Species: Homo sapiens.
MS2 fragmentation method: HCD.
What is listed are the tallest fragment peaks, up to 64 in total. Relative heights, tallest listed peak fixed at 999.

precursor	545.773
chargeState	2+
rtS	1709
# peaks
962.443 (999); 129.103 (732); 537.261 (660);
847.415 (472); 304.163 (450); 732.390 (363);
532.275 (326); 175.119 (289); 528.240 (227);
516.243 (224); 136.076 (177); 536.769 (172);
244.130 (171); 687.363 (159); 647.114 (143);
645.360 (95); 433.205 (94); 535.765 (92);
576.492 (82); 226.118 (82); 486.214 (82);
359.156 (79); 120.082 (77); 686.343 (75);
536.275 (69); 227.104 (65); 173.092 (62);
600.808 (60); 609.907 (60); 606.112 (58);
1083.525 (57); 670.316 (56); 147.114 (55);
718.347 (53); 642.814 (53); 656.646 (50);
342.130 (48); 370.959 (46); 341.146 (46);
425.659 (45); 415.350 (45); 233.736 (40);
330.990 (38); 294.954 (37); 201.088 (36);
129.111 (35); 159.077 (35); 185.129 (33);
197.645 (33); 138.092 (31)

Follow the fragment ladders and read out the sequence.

The precursor sits at m/z 545.773 with charge 2+, so the neutral mass is 1089.531 Da.

y ions read from the C-terminal end; the starting point is water plus a proton (19.018):
y1 175.119: +156.101 = R
y2 304.163: +129.044 = E
y3 433.205: +129.042 = E
y4 532.275: +99.070 = V
y5 645.360: +113.085 = L/I
y6 732.390: +87.030 = S
y7 847.415: +115.025 = D
y8 962.443: +115.028 = D
Beyond the last y ion, up to the whole peptide (MH+): 128.10 = K

b ladder from the N-terminus, baseline proton = 1.007:
b2 244.130: +243.123 = possibly D + K, or R + S (order not shown)
b3 359.156: +115.026 = D

Calculated mass 1089.530 Da; matched peptide KDDSLVEER. Caveat: nothing in these steps tells L from I.

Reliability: 99%
Annotated peaks: 962.443 -> y8+, 537.261 -> prec-NH3++, 847.415 -> y7+, 304.163 -> y2+, 732.390 -> y6+, 532.275 -> y4+, 175.119 -> y1+, 536.769 -> prec-H2O++, 244.130 -> b2+, 645.360 -> y5+, 433.205 -> y3+, 226.118 -> b2-H2O+, 359.156 -> b3+, 227.104 -> b2-NH3+, 342.130 -> b3-NH3+, 341.146 -> b3-H2O+